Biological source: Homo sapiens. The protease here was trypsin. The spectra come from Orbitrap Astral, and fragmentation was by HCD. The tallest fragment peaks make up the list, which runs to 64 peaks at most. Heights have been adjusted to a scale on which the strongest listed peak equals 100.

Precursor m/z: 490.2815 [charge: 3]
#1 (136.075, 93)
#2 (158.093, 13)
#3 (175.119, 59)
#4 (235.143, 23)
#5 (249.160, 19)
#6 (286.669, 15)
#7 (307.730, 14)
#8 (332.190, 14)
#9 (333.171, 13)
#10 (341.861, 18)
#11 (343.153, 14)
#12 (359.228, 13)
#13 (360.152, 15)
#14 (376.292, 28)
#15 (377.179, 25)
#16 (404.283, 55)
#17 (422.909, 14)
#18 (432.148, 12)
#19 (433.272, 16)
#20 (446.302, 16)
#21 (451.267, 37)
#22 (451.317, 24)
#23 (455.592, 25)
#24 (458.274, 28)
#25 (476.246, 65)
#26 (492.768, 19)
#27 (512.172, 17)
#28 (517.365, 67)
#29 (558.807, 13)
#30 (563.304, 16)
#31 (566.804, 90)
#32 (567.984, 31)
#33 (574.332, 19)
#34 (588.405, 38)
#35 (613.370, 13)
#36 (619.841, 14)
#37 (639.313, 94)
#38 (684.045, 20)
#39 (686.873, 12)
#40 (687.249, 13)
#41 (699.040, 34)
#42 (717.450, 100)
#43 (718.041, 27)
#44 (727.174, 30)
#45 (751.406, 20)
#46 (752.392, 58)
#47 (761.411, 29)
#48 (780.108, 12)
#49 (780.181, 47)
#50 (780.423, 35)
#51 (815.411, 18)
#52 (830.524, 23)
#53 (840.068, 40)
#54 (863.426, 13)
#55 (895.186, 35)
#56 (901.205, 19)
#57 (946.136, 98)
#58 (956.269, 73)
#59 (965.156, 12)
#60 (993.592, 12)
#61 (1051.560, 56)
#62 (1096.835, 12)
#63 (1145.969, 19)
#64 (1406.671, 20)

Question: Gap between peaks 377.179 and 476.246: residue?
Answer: Gap 99.067: valine (V), residue mass 99.068.

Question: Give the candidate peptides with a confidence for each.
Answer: (+304.21)-VLAELYVSDR (99%)

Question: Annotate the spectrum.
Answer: 136.075 Y immonium | 158.093 y1-NH3+ | 175.119 y1+ | 360.152 y3-NH3+ | 376.292 a1+ | 377.179 y3+ | 404.283 b1+ | 476.246 y4+ | 517.365 b2+ | 588.405 b3+ | 639.313 y5+ | 717.450 b4+ | 752.392 y6+ | 830.524 b5+ | 863.426 y7-H2O+ | 993.592 b6+

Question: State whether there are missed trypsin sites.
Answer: The peptide contains none.

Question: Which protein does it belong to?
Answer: Asparagine--tRNA ligase, cytoplasmic (NARS1, O43776), residues 2 to 11.

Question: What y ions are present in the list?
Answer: y1, y3, y4, y5 and y6.